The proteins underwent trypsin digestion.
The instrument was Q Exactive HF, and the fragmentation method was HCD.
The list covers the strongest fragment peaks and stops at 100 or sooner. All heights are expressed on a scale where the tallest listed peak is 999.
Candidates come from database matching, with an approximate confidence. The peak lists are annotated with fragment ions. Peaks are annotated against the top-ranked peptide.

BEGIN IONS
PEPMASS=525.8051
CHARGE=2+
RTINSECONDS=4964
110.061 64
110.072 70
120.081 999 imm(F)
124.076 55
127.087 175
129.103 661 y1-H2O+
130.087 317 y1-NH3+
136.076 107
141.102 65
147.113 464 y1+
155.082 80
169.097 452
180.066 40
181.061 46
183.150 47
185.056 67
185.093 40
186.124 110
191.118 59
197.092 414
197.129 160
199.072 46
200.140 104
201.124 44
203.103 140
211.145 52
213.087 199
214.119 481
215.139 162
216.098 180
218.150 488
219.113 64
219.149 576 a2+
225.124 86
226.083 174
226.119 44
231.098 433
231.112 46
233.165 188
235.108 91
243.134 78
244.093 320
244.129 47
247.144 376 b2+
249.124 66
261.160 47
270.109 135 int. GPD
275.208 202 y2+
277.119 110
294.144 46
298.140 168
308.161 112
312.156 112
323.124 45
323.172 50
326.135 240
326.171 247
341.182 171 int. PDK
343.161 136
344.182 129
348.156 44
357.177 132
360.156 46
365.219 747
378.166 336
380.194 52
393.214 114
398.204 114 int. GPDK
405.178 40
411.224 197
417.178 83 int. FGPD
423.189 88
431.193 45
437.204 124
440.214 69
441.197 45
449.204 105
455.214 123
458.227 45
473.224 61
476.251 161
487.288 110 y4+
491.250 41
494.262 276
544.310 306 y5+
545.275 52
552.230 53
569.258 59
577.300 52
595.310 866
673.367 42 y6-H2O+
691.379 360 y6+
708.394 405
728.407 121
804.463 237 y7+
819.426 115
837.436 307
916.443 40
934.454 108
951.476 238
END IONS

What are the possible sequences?
VFIFGPDKK
P(correct): 99%